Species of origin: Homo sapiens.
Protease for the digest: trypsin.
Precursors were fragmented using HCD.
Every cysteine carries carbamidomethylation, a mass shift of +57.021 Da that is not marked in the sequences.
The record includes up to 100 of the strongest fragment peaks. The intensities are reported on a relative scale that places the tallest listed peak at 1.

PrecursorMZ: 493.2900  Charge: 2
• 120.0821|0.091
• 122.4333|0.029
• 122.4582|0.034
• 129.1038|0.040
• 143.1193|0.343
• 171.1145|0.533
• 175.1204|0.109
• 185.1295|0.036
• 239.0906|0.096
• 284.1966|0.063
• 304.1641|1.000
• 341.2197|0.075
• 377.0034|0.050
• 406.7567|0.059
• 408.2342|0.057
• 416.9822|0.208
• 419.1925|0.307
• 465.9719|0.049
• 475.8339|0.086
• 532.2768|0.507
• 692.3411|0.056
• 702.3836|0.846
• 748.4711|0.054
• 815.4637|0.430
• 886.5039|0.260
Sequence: VALGILN[Deamidated]ER - 0.99
Chemical formula: C43H76N12O14
Intensity explained: 84%
Backbone bonds with an ion: 8 of 8
Neutral mass: 984.565 Da
Stretches of unproven order: none
Peak annotations: 175.12 is y1, 304.16 is y2, 419.19 is y3, 532.28 is y4, 702.38 is y6, 815.46 is y7, 408.23 is y7(2+), 886.50 is y8, 171.11 is b2, 284.20 is b3, 341.22 is b4, 143.12 is a2, 185.13 is int. AL